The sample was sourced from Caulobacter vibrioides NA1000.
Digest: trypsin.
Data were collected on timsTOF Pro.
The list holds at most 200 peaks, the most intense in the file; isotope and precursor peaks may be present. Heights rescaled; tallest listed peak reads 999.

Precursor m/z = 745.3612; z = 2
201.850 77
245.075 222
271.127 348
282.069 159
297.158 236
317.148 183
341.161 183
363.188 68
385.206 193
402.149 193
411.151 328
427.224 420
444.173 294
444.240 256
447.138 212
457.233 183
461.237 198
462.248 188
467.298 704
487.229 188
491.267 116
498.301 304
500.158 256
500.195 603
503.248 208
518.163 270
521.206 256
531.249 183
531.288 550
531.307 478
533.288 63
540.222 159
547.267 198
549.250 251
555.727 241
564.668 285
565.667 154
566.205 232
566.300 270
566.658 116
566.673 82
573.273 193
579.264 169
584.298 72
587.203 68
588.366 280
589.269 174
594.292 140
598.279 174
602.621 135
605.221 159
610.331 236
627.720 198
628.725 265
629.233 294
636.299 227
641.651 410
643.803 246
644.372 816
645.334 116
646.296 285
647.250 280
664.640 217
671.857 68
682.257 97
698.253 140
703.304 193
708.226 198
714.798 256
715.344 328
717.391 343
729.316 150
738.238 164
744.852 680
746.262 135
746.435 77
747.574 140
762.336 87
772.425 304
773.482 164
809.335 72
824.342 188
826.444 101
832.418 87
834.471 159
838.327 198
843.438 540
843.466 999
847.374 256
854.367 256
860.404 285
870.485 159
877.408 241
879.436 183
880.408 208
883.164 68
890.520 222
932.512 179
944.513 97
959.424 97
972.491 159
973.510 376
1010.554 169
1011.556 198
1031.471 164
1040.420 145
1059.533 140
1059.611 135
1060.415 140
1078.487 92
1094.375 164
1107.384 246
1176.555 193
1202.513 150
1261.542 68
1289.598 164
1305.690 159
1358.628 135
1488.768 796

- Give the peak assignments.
  531.288 y5
644.372 y6
772.425 y7
843.466 y8
1059.533 y10
1289.598 y12
647.250 b6
959.424 b9
1202.513 b12
826.444 y8-NH3
636.299 y12-H2O++
500.195 b5-H2O
629.233 b6-H2O

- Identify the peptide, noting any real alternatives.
  SIDDSEAQLAGDLR
Confidence in the match: 0.99

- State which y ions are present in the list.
  y5, y6, y7, y8, y10 and y12.

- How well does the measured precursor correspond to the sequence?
  Using the theoretical m/z of 745.3601, one obtains an error of +1.5 ppm.

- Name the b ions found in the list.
  b6, b9 and b12.